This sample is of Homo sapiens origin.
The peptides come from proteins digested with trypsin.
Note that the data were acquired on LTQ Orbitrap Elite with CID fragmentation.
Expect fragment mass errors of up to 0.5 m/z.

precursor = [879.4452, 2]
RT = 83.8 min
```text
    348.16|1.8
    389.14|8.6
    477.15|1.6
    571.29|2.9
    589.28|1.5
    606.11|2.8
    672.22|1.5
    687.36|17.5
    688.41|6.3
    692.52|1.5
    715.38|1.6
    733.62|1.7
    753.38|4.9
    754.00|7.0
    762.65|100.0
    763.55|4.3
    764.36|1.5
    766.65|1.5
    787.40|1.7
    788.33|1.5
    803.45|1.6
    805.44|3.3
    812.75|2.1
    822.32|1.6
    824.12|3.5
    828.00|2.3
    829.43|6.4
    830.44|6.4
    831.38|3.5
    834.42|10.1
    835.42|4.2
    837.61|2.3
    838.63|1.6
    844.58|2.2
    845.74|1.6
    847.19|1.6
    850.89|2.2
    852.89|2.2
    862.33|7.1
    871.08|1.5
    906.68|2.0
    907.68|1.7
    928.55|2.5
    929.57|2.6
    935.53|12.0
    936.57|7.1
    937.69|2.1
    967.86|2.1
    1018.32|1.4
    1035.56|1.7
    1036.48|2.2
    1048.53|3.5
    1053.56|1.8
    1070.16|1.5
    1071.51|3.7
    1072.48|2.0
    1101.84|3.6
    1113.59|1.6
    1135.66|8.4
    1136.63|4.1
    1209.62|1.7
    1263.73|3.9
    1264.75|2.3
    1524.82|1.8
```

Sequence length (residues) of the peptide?
Number of residues: 15.

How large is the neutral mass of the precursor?
The value is 1756.876 Da, the product of (m/z − 1.00728) and 2.

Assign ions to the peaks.
348.16  y3 +SNK
687.36  y6 +PEL
834.42  y7 +F
935.53  y8 +T
1048.53  y9 +I
1135.66  y10 +S
1263.73  y11 +Q
762.65  y13++ +PY
1071.51  b9
753.38  y13-H2O++
606.11  b5-NH3
805.44  b7-H2O
688.41  y6 iso1
835.42  y7 iso1
936.57  y8 iso1
1072.48  b9 iso1
1136.63  y10 iso1
1264.75  y11 iso1

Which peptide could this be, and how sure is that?
  SFPYQSITFPELSNK | high, 99%

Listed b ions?
b9.

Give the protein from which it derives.
Beta-hexosaminidase subunit beta (HEXB, P07686), residues 243 to 257.